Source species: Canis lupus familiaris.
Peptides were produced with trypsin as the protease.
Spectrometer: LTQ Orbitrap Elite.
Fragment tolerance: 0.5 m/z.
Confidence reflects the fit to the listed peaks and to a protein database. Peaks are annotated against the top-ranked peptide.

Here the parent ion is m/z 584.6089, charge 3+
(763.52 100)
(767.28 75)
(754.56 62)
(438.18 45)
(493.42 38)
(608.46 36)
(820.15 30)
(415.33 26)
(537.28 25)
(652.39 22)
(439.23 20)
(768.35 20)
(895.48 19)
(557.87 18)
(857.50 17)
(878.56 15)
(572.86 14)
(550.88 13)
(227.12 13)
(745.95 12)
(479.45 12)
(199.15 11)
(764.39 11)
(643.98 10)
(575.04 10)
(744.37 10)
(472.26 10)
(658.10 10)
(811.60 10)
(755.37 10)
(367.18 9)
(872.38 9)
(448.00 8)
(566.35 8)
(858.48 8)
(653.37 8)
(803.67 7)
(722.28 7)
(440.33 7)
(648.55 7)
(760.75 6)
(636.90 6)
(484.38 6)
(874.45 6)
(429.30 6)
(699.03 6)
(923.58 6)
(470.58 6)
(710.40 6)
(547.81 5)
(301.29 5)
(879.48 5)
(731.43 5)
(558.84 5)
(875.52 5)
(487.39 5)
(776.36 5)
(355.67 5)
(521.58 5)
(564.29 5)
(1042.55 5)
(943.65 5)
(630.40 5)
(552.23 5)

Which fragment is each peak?
199.15 a2
227.12 b2
355.67 b6²⁺
367.18 y3
429.30 b7²⁺
438.18 y4
493.42 b8²⁺ or b4
537.28 y5
608.46 b10²⁺
630.40 y11²⁺
652.39 y6
658.10 b11²⁺
699.03 y12²⁺
710.40 b6
754.56 y13-H2O²⁺
763.52 y13²⁺
767.28 y7
768.35 y7 13C
820.15 y14²⁺
857.50 b7
858.48 b7 13C
895.48 y8
1042.55 y9

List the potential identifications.
LIEHC[Carbamidomethyl]GFQDDVAYGK
Reliability: high

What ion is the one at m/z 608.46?
The peak at m/z 608.46 belongs to b10²⁺, i.e. the first 10 residues (LIEHCGFQDD), charge 2+.